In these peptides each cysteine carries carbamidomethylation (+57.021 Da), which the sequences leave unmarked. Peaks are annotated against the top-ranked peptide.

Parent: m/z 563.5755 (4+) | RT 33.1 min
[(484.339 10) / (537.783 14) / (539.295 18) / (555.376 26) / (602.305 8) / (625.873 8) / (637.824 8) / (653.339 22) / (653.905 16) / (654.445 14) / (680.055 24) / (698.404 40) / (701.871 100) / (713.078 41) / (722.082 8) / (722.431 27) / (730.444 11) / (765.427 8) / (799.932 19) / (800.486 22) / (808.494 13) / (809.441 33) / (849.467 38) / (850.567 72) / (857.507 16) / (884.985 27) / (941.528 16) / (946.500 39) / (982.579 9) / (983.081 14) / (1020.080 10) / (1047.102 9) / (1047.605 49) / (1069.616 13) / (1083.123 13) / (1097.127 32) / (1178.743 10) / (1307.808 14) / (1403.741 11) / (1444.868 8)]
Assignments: 730.444: y13(2+), 808.494: y14(2+), 484.339: z4, 555.376: z5, 654.445: z6, 850.567: z8, 1178.743: z11, 653.905: z12(2+), 722.431: z13(2+), 800.486: z14(2+), 857.507: z15(2+), 982.579: z17(2+), 1047.102: z18(2+), 698.404: z18(3+), 722.082: z19(3+), 539.295: c5, 653.339: c6, 809.441: c7, 946.500: c8, 537.783: c9(2+), 602.305: c10(2+), 637.824: c11(2+), 701.871: c12(2+), 799.932: c14(2+), 849.467: c15(2+), 884.985: c16(2+), 941.528: c17(2+), 680.055: c18(3+), 713.078: c19(3+), 1307.808: z12+H, 1444.868: z13+H, 983.081: z17(2+) 13C
Rank 1: AAEIHNRHQEAKVPVAIRVL
Estimated probability: 99%
Close rivals: nothing close
Modifications: none
Molecular formula: C99H167N33O27
Calculated mass: 2250.2709 Da
Precursor mass error: +0.9 ppm
Explained intensity: 84%
Cleavages seen: 17 of 19
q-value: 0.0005
Precursor neutral mass: 2250.273 Da
Residues whose order the peaks leave open: I4-H5, V13-P14

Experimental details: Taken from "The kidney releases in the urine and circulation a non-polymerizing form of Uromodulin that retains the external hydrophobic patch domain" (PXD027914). Origin (species): Homo sapiens. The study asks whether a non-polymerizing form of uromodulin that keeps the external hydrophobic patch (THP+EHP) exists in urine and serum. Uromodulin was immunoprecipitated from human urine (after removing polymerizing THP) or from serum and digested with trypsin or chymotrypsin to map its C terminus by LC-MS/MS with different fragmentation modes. Conditions of this sample: method: Orbitrap Fusion Lumos, chymotrypsin digest, EThcD. Digestion was done with chymotrypsin. Fragmented by EThcD.